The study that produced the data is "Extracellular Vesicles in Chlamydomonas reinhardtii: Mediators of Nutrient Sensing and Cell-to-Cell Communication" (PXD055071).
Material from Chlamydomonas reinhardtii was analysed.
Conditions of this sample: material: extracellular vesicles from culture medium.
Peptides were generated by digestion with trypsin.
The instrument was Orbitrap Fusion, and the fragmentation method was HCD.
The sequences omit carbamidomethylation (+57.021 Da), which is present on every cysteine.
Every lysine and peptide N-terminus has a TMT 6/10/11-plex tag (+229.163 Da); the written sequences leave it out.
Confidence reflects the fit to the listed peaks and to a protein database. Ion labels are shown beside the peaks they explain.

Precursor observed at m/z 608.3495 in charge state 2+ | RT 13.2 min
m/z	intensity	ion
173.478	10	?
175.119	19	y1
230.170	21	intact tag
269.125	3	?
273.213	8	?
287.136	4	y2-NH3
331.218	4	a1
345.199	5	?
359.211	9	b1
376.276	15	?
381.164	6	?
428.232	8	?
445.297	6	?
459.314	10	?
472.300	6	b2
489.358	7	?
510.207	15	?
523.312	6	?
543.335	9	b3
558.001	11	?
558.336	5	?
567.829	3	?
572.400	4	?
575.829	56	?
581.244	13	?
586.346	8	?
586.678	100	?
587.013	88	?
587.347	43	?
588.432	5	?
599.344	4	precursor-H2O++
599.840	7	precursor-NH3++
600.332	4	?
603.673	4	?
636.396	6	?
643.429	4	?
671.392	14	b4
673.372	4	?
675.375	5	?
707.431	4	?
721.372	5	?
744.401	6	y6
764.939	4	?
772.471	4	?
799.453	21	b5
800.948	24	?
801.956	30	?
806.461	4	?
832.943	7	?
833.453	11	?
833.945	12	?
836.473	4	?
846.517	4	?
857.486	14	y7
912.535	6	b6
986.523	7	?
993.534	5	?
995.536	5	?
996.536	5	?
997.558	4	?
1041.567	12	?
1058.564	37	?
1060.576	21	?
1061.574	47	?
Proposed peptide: ELAQQIER
Confidence in the match: 0.99
Elemental formula: C49[13C]4H91N14[15N]O17
Calculated mass: 1214.6822 Da
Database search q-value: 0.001
Protein match: RNA helicase (CHLRE_03g158750v5, A0A2K3DW82)